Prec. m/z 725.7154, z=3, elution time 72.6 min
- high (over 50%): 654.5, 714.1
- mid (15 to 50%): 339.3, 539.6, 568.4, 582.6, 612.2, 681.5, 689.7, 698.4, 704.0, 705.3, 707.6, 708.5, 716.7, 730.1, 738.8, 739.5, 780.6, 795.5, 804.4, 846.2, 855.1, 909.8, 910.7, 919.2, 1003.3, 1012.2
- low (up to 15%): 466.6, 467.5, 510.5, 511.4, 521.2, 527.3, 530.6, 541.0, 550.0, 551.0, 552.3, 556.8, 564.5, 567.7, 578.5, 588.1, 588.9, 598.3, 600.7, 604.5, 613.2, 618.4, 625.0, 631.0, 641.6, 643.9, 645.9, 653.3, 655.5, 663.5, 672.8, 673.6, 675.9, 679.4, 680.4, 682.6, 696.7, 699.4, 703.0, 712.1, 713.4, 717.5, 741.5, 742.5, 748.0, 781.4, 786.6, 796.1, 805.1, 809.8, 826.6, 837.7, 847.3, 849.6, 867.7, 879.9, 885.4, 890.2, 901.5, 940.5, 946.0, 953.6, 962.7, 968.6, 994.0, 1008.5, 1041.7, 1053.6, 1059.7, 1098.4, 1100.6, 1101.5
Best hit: R[Label:13C(6)]EEEEFNTGPLSVLTQSVK[Label:13C(6)] (confidence 99%)
Chemical formula: C81[13C]12H151N25O34; Bond coverage: 13 of 18; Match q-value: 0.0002; From protein: Small nuclear ribonucleoprotein Sm D2 (Snrpd2, P62317); Protein's organism: Mus musculus; Stretches of unproven order: R1-E5, S17-V18
Interpreted peaks:
339.3: y_3
467.5: y_4
539.6: y_10 2+
541.0: b_9-H2O 2+
550.0: b_9 2+
568.4: y_5
598.3: b_10 2+
618.4: y_12 2+
663.5: y_6-H2O
679.4: b_5
681.5: y_6
682.6: y_6 isotope
698.4: b_12 2+
748.0: b_13 2+
780.6: y_7
781.4: y_7 isotope
795.5: b_14-H2O 2+
826.6: b_6
846.2: b_15-H2O 2+
849.6: y_8-H2O
855.1: b_15 2+
867.7: y_8
919.2: b_16 2+
940.5: b_7
1003.3: b_18-H2O 2+
1012.2: b_18 2+
1041.7: b_8
1098.4: b_9

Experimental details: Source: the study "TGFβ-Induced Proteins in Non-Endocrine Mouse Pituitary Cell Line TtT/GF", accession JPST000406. Biological source: Mus musculus. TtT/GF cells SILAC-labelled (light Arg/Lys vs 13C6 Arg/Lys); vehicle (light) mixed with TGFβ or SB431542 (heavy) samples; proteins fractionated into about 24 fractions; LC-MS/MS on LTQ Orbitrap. Sample conditions: strain: TtT/GF; material: cultured cells; silac mix: vehicle (light) and SB431542 TGFβ receptor I inhibitor (heavy); fraction: fraction 3. The enzyme used for digestion was trypsin. Data were collected on LTQ Orbitrap. Low-resolution MS/MS; allow 0.5 m/z on fragment masses.